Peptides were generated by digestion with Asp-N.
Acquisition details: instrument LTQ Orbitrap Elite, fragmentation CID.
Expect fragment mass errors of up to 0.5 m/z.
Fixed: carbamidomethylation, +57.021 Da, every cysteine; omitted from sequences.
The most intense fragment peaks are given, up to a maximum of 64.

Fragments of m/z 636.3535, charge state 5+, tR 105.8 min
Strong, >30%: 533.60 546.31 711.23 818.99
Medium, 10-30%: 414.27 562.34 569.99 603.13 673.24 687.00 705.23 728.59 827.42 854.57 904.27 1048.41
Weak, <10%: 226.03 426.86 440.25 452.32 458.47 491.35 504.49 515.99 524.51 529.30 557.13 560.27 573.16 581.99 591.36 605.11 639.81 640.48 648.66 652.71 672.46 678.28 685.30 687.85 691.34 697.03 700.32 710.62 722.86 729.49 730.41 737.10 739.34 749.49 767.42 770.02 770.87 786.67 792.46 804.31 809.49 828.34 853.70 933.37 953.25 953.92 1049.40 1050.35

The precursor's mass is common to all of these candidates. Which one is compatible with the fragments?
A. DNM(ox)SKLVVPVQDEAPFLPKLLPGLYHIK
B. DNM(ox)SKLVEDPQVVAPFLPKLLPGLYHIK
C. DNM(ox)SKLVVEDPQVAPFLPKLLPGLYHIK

B, i.e. DNM(ox)SKLVEDPQVVAPFLPKLLPGLYHIK. Ion types: b and y; matched: 17 for A, 26 for B and 19 for C.

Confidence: almost certain, 99%
Explained peaks: {"818.99": "y14++", "546.31": "y14+++", "711.23": "y19+++", "569.99": "y15+++", "687.00": "b12++", "414.27": "y7++", "1048.41": "b9", "673.24": "y5", "827.42": "y7", "705.23": "b6", "1049.40": "b9 isotope", "804.31": "b7", "828.34": "y7 isotope", "933.37": "b8", "560.27": "y4", "953.25": "y17++"}